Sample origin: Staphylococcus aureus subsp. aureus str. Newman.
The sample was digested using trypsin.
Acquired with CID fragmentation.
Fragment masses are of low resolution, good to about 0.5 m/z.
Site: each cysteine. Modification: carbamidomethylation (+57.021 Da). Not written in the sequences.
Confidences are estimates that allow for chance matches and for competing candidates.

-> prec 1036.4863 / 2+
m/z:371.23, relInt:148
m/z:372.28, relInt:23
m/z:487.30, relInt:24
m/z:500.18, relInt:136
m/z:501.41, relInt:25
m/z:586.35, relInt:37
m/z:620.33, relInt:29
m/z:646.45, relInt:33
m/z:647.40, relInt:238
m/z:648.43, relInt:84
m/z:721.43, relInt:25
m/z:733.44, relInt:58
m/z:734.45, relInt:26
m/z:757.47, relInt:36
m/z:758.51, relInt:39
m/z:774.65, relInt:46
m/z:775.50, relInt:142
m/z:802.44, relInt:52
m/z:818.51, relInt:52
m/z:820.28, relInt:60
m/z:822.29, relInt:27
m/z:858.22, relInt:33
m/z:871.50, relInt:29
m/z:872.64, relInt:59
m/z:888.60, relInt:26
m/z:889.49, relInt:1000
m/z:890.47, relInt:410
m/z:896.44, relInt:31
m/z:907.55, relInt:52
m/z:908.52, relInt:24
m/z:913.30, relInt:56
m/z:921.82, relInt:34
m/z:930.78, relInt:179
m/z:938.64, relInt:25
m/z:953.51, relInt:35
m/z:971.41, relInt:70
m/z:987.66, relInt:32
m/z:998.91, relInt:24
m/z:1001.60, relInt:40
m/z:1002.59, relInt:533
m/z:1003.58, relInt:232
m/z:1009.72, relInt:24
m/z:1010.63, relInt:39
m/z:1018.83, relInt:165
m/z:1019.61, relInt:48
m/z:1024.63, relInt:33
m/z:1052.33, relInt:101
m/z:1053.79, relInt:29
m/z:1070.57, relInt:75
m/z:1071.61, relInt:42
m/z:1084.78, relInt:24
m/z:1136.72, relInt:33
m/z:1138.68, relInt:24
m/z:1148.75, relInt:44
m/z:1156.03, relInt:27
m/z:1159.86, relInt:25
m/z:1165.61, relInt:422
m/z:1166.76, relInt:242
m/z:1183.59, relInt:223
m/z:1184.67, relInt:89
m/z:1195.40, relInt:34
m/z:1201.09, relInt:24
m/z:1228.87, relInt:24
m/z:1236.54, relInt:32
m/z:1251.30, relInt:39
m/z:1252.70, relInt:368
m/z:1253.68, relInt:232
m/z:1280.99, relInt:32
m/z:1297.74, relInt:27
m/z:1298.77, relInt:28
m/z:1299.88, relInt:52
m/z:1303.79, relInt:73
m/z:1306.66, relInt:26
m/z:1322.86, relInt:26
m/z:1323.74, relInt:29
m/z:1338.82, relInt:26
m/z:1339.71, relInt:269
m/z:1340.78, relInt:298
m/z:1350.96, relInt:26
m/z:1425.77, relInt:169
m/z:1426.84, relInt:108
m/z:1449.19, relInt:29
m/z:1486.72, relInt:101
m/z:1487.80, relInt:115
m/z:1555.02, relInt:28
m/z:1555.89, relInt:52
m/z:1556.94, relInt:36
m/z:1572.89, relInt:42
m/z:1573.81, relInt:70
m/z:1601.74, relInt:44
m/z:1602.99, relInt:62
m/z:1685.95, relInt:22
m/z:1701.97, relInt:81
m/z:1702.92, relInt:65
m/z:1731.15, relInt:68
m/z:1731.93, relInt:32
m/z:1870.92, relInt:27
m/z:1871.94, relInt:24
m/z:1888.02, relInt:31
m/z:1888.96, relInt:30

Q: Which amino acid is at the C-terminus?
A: R, that is, arginine.

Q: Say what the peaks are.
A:
371.23,y2
500.18,y3
647.40,y4
775.50,y5
889.49,y6
1002.59,y7
1165.61,y8
1252.70,y9
1339.71,y10
1486.72,y11
1601.74,y12
930.78,y14²⁺
586.35,b5
733.44,b6
907.55,b8
1070.57,b9
1183.59,b10
1297.74,b11
1425.77,b12
1572.89,b13
1701.97,b14
1888.02,b15
757.47,y5-H2O
758.51,y5-NH3
871.50,y6-H2O
802.44,b7-H2O
1870.92,b15-NH3
372.28,y2 13C
648.43,y4 13C
734.45,b6 13C
890.47,y6 13C
908.52,b8 13C
1003.58,y7 13C
1071.61,b9 13C
1166.76,y8 13C
1184.67,b10 13C
1253.68,y9 13C
1298.77,b11 13C
1426.84,b12 13C
1487.80,y11 13C
1702.92,b14 13C
1871.94,b15-NH3 13C
1888.96,b15 13C

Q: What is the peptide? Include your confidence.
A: VIEEDFSSYINQFEWR[+10.0083], 99%

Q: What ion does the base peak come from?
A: The peak at m/z 889.49 is assigned to y6, which represents the last 6 residues (NQFEWR), charge 1+.